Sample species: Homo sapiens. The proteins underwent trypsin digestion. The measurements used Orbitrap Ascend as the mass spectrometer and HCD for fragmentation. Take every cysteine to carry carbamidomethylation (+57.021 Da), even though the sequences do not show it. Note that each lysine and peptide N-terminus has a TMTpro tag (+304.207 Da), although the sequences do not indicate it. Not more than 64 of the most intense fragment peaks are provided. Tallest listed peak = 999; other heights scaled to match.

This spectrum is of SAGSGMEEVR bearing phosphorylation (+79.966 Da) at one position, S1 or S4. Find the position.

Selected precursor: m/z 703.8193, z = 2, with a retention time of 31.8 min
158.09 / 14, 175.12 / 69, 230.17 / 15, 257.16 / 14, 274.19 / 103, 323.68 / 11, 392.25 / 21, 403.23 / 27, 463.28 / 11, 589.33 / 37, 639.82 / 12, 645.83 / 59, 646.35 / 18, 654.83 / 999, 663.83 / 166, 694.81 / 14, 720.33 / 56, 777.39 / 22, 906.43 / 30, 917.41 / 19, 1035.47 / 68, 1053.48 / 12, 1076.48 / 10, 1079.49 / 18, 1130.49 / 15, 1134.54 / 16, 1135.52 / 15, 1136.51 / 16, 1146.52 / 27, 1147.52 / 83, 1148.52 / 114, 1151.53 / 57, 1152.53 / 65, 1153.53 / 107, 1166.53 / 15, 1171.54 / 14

Site assignment: S4 (SAGS[Phospho]GMEEVR). Take b1 at 392.25 and b2 at 463.28: this evidence fits S4 and not S1.

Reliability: 99%
Ions assigned: 175.12 y1 +R | 274.19 y2 +V | 403.23 y3 +E | 720.33 y6 +GME | 392.25 b1 +S | 463.28 b2 +A | 158.09 y1-NH3 | 257.16 y2-NH3 | 917.41 y9-H3PO4 | 589.33 b4-H3PO4 | 646.35 b5-H3PO4 | 777.39 b6-H3PO4 | 906.43 b7-H3PO4 | 1035.47 b8-H3PO4 | 1134.54 b9-H3PO4 | 654.83 p-H3PO4²⁺ | 694.81 p-H2O²⁺